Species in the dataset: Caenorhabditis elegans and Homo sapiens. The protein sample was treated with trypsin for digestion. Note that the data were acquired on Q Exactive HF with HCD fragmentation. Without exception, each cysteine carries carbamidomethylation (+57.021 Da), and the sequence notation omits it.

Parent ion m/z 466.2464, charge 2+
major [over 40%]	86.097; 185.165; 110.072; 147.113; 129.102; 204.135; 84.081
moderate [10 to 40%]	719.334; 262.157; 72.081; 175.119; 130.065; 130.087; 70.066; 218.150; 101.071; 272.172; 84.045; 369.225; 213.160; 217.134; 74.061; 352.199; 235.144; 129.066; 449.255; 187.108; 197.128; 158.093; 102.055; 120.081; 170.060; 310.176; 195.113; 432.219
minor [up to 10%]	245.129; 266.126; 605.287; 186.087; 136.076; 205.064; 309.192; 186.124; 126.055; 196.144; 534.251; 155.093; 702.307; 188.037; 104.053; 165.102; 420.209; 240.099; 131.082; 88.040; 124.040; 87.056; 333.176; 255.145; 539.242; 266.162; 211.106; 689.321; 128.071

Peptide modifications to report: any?
No.

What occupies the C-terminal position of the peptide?
K, lysine.

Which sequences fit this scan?
1. LVNANSDAK, probability 0.99

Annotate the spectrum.
* 147.113 = y1 +K
* 218.150 = y2 +A
* 333.176 = y3 +D
* 420.209 = y4 +S
* 534.251 = y5 +N
* 605.287 = y6 +A
* 719.334 = y7 +N
* 213.160 = b2 +LV
* 129.102 = y1-H2O
* 130.087 = y1-NH3
* 702.307 = y7-NH3
* 309.192 = b3-H2O
* 310.176 = b3-NH3
* 185.165 = a2
* 72.081 = imm. V
* 84.081 = imm. K-NH3
* 86.097 = imm. L/I
* 87.056 = imm. N
* 88.040 = imm. D